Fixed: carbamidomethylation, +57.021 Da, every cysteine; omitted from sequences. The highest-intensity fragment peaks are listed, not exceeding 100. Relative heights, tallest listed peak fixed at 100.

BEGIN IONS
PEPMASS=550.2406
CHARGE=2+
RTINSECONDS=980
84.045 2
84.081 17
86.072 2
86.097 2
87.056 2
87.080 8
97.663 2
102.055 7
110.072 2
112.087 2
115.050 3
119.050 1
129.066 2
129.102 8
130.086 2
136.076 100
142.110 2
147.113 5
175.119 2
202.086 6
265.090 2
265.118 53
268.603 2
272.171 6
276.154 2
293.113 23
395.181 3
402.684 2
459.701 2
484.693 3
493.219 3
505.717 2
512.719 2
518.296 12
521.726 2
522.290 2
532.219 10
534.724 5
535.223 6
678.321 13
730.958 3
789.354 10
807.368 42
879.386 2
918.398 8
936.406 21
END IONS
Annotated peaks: {"147.113": "y1", "276.154": "y2", "518.296": "y3", "678.321": "y4", "807.368": "y5", "936.406": "y6", "293.113": "b2", "129.102": "y1-H2O", "130.086": "y1-NH3", "789.354": "y5-H2O", "395.181": "y5-H2O++", "918.398": "y6-H2O", "459.701": "y6-H2O++", "265.118": "a2", "532.219": "internal ECK(gg)", "84.045": "immonium E-H2O", "84.081": "immonium K-NH3", "102.055": "immonium E", "136.076": "immonium Y"}
Peptide call: YEECK(gg)EK
Probability correct: 0.99
Other candidates: n/a
Calculated mass: 1098.4652 Da | Precursor error: +1.3 ppm | Residues the ladder does not order: none

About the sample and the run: Sample from Mus musculus. Urea lysis, DTT reduction, iodoacetamide alkylation, trypsin digestion, C18 desalting, K-ε-GG antibody enrichment (PTMScan); nanoLC on 30 cm C18 column, Q Exactive Plus data-dependent top 10, positive mode. Sample conditions: material: macrophages; treatment: lipopolysaccharide; extract: K-ε-GG ubiquitin remnant peptide enrichment. Protein digestion was performed with trypsin. Fragmentation was done with HCD.